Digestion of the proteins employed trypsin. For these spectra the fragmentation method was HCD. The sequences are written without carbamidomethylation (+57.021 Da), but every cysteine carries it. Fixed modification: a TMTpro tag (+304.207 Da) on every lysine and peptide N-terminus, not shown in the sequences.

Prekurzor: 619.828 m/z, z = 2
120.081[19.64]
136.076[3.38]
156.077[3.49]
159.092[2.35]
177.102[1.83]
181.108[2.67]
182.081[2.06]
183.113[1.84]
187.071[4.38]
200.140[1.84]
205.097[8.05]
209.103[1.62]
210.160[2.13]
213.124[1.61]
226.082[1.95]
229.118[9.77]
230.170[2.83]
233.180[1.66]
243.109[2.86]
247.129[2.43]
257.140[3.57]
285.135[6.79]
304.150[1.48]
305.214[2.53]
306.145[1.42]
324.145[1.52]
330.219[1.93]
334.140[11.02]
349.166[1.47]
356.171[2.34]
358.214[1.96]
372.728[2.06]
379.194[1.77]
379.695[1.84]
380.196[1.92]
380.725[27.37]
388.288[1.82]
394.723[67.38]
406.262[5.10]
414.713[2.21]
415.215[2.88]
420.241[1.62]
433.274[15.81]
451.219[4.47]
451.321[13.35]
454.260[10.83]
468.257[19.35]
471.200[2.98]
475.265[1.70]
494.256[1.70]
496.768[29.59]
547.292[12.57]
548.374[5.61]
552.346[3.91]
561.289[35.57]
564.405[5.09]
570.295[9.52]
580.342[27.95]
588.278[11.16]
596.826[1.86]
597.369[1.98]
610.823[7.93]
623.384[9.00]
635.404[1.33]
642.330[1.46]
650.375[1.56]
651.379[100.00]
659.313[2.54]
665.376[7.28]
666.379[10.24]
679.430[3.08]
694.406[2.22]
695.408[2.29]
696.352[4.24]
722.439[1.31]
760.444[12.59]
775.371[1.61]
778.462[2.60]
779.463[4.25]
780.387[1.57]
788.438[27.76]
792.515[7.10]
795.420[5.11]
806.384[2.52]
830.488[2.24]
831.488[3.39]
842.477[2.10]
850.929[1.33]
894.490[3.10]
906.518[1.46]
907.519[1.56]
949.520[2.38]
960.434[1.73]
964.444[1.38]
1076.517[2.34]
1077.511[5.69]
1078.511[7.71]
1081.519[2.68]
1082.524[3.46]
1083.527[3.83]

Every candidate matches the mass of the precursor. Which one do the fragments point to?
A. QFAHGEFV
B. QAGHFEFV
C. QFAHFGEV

C, sequence QFAHFGEV. Count the b and y ions that match: 10 for A, 3 for B and 14 for C.

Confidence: high, 99%
Annotated peaks: y2 (247.129), y3 (304.150), y4 (451.219), y5 (588.278), y6 (659.313), y7 (806.384), b1 (433.274), b2 (580.342), b3 (651.379), b4 (788.438), b4²⁺ (394.723), b5²⁺ (468.257), b6²⁺ (496.768), b7²⁺ (561.289), y2-H2O (229.118), a2 (552.346), a3 (623.384), a4 (760.444), parent-H2O²⁺ (610.823), int. FG-CO (177.102), int. AH-CO (181.108), int. GE (187.071), int. FG (205.097), int. AH (209.103), int. HF-CO (257.140), int. HF (285.135), int. FGE (334.140), int. FAH (356.171), int. HFGE (471.200), immonium F (120.081), whole tag (305.214)